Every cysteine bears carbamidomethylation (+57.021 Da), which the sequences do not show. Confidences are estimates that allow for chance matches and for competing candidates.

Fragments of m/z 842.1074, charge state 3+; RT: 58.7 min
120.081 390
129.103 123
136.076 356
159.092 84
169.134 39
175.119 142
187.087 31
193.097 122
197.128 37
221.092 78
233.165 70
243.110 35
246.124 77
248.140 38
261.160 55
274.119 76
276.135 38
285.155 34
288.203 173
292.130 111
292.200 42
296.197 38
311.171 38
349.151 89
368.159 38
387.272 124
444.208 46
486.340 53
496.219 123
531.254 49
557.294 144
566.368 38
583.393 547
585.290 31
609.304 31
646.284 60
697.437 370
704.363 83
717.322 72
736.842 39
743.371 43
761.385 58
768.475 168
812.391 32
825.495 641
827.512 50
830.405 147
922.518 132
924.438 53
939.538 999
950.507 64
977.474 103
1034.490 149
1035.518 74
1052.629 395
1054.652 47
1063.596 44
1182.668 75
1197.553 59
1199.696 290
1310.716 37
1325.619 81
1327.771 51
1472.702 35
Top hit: SWKEDALFGYQFLNGANPVVLR
Posterior probability: 0.99
Mods: none | Molecular formula: C118H174N30O32 | Theoretical neutral mass: 2523.2910 Da | Precursor mass error: +3.7 ppm | Cleavages seen: 19 of 21 | Protein: Polyunsaturated fatty acid lipoxygenase ALOX15 (ALOX15, P16050) | Species: Homo sapiens | Observed mass: 2523.300 Da | Order not shown by the fragments: S1-W2, K3-E4
Fragment matches: 175.119 (y1), 288.203 (y2), 387.272 (y3), 486.340 (y4), 583.393 (y5), 292.200 (y5²⁺), 697.437 (y6), 768.475 (y7), 825.495 (y8), 939.538 (y9), 1052.629 (y10), 1199.696 (y11), 274.119 (b2), 531.254 (b4), 646.284 (b5), 717.322 (b6), 830.405 (b7), 977.474 (b8), 1034.490 (b9), 1197.553 (b10), 1325.619 (b11), 736.842 (b12²⁺), 566.368 (y5-NH3), 922.518 (y9-NH3), 1182.668 (y11-NH3), 1310.716 (y12-NH3), 193.097 (b3-NH3²⁺), 812.391 (b7-H2O), 246.124 (a2), 169.134 (internal-PV-CO), 197.128 (internal-PV), 221.092 (internal-GY), 233.165 (internal-LF-CO), 243.110 (internal-NGA), 248.140 (internal-QF-CO), 261.160 (internal-LF), 276.135 (internal-QF), 285.155 (internal-LNG), 292.130 (internal-YQ), 296.197 (internal-PVV), 311.171 (internal-NPV), 349.151 (internal-GYQ), 368.159 (internal-FGY), 444.208 (internal-KEDA), 496.219 (internal-FGYQ), 120.081 (immonium F), 136.076 (immonium Y), 159.092 (immonium W)

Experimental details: The analysed material came from Homo sapiens. MS/MS fragmentation: HCD.